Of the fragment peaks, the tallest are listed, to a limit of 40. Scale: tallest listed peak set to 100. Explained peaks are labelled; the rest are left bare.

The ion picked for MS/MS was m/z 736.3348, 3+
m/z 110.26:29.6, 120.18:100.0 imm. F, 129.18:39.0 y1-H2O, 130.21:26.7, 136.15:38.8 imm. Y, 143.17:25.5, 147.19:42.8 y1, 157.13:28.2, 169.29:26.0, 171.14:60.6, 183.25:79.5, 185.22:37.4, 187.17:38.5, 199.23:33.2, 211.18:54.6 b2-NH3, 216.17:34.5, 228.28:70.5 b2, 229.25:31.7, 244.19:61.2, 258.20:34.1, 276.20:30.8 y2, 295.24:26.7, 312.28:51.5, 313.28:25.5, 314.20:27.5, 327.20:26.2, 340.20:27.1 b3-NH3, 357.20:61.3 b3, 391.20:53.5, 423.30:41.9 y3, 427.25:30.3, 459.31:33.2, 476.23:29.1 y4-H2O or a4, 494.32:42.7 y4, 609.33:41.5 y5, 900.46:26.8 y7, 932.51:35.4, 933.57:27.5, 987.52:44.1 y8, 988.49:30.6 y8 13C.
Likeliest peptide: INEFFDQPTQSYQDAFEK [almost certain, 99%]
PTMs: none
Mass error: -1.3 ppm
Intensity explained: 45%
Neutral mass: 2205.983 Da

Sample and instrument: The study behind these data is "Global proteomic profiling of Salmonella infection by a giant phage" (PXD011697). Conditions of this sample: organism: Salmonella enterica serovar Typhimurium; material: cells; medium: M9CA medium with glucose. The proteins had been digested by trypsin. Which instrument? Orbitrap Fusion Lumos. Fragment masses are of low resolution, good to about 0.5 m/z.